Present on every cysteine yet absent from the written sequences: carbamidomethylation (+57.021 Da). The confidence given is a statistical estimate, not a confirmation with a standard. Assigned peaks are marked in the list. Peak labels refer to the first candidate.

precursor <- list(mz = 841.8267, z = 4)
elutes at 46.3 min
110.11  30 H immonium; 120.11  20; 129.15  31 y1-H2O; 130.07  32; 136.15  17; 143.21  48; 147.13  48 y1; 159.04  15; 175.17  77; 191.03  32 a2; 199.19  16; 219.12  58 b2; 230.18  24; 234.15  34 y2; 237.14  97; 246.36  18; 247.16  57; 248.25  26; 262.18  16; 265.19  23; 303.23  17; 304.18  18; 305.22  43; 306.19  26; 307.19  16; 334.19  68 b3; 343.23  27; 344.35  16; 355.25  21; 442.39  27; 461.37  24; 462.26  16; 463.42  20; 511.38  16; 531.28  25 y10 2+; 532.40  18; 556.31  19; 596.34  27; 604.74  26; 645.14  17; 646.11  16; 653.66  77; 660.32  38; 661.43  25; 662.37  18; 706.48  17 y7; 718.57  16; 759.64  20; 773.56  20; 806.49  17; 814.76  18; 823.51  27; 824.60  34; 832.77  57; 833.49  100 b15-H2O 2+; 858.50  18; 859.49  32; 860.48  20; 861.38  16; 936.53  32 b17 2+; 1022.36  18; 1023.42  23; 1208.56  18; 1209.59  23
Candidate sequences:
1. SMDMTQPEGEHSSHEGMEGMDMSHAESANSK (90%)
Chemical formula: C130H202N40O55S5 | Mass error: -2.0 ppm | Explained intensity: 25% | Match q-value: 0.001 | Residues the ladder does not order: S1-M2, M4-M17, E18-D21, M22-H24, A25-N29

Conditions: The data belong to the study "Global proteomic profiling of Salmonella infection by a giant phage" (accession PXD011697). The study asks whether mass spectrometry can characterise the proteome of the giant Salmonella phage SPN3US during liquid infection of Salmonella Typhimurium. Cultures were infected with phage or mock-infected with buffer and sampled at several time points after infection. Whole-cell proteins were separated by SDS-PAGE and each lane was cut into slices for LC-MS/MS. Digested with trypsin. The instrument in this experiment was Orbitrap Fusion Lumos. Expect fragment mass errors of up to 0.5 m/z.